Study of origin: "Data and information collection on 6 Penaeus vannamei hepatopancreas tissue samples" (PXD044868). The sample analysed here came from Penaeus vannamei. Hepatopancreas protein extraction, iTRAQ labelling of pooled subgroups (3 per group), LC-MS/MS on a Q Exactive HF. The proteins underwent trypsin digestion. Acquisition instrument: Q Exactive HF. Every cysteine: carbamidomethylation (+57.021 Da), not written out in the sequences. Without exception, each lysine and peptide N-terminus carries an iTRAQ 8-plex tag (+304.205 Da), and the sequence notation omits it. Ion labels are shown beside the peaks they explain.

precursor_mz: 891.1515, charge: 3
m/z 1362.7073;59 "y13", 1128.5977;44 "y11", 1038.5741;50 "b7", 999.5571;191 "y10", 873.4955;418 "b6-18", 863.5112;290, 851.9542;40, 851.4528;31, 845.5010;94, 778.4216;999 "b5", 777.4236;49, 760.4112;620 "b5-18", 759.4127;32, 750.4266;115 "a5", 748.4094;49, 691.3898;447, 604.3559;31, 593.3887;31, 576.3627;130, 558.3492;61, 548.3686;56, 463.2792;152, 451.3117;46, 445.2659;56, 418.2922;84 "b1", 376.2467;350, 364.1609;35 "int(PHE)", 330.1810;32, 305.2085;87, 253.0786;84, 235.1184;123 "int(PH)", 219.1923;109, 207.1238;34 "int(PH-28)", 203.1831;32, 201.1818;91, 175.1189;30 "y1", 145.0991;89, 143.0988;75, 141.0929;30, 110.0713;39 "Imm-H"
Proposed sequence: ISGDTIFVTAPHEPSSGIIGVNR
ID confidence: highly likely, 90%
Formula: C111[13C]7H191N32[15N]O37
Monoisotopic mass: 2670.4284 Da
Precursor error: +1.6 ppm
Intensity explained: 52%
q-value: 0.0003